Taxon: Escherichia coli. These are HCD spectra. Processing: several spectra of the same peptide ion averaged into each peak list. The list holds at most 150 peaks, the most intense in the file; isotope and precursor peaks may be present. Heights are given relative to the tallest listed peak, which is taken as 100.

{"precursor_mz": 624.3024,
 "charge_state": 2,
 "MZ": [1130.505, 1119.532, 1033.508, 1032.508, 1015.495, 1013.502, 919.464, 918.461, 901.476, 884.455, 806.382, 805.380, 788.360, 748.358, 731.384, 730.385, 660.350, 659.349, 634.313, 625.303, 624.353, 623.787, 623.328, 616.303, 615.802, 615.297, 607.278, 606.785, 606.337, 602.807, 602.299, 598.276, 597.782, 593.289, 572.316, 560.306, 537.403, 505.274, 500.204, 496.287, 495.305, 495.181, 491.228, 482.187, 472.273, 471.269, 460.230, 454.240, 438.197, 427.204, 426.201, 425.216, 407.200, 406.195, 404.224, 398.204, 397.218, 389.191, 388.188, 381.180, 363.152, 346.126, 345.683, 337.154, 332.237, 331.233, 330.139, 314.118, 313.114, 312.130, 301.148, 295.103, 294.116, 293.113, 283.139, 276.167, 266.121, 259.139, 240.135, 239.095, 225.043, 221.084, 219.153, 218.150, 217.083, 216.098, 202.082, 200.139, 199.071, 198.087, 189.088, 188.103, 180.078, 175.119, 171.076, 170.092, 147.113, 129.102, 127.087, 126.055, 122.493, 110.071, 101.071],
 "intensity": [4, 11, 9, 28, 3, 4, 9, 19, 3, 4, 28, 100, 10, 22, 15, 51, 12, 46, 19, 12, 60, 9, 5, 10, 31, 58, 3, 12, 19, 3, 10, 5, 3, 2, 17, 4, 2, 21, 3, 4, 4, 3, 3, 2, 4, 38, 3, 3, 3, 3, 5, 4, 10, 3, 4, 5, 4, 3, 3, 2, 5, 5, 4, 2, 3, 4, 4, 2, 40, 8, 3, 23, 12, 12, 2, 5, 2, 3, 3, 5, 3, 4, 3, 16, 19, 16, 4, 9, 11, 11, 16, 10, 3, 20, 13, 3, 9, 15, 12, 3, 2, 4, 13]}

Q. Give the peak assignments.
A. 175.119 [y1], 276.167 [y2], 404.224 [y3], 505.274 [y4], 634.313 [y5], 748.358 [y6], 805.380 [y7], 918.461 [y8], 1032.508 [y9], 1119.532 [y10], 216.098 [b2], 330.139 [b3], 259.139 [y2-NH3], 788.360 [y7-NH3], 1015.495 [y9-NH3], 198.087 [b2-H2O], 199.071 [b2-NH3], 312.130 [b3-H2O], 313.114 [b3-NH3], 425.216 [b4-H2O], 426.201 [b4-NH3], 101.071 [a1], 188.103 [a2], 615.297 [precursor-H2O++], 202.082 [int(SN)], 314.118 [b3-NH3 13C], 615.802 [precursor-H2O++ 13C], 616.303 [precursor-H2O++ 13C2], 806.382 [y7 13C], 919.464 [y8 13C], 1033.508 [y9 13C]

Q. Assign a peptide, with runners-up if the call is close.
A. QSNLGNETQTR
Certainty: very high

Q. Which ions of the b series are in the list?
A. b2 and b3.

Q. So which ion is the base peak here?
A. You are looking at y7 at m/z 805.380, which corresponds to the last 7 residues (GNETQTR), charge 1+.

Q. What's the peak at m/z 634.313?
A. m/z: 634.313 | Ion: y5 | Description: the last 5 residues (ETQTR), charge 1+

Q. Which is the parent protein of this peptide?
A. 2-oxoadipate dioxygenase/decarboxylase (ydcJ, P76097), residues 398 to 408.